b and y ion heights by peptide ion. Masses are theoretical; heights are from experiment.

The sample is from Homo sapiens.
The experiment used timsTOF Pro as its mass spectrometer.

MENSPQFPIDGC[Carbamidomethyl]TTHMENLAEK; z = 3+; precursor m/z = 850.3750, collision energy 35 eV
1145.017 45 <y_20^2>
1137.485 46 <b_20^2>
1087.996 100 <y_19^2>
1044.482 63 <b_9>
1044.480 46 <y_18^2>
995.953 81 <y_17^2>
971.461 39 <y_8>
931.924 6 <y_16^2>
858.390 98 <y_15^2>
858.361 97 <b_15^2>
834.345 74 <b_7>
695.808 13 <y_12^2>
574.320 57 <y_5>
559.218 46 <b_5>
462.165 20 <b_4>
460.277 48 <y_4>
375.133 61 <b_3>
347.193 65 <y_3>

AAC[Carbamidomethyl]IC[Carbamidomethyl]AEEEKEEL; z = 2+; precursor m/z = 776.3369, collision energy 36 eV
1291.529 44 <b_11>
1249.562 47 <y_10>
1136.478 32 <y_9>
1034.392 33 <b_9>
976.447 44 <y_8>
905.410 31 <y_7>
776.367 33 <y_6>
776.307 100 <b_7>
647.325 11 <y_5>
518.282 48 <y_4>
303.112 50 <b_3>

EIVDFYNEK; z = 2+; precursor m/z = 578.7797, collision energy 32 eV
914.425 54 <y_7>
815.357 99 <y_6>
700.330 53 <y_5>
553.262 100 <y_4>
390.198 100 <y_3>

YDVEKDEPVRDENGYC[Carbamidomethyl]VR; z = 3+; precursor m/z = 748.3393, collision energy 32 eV
982.960 84 <y_16^2>
933.426 100 <y_15^2>
879.373 40 <b_7>
868.905 82 <y_14^2>
804.857 58 <y_13^2>
750.330 31 <b_6>
747.344 66 <y_12^2>
507.209 68 <b_4>
279.098 50 <b_2>

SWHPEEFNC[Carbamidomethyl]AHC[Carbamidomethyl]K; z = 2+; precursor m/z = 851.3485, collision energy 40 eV
1428.578 17 <y_11>
1395.553 34 <b_11>
1291.519 49 <y_10>
1027.427 45 <b_8>
675.270 26 <y_5>
515.240 52 <y_4>
444.202 50 <y_3>
411.178 100 <b_3>
307.143 40 <y_2>

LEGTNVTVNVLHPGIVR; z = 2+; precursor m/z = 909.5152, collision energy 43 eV
1417.827 20 <y_13>
1303.784 35 <y_12>
1277.685 56 <b_12>
1204.716 28 <y_11>
1140.626 43 <b_11>
1103.668 50 <y_10>
1027.542 53 <b_10>
1004.600 48 <y_9>
890.557 44 <y_8>
791.489 54 <y_7>
678.405 44 <y_6>
614.314 51 <b_6>
541.346 100 <y_5>
515.246 49 <b_5>
444.293 60 <y_4>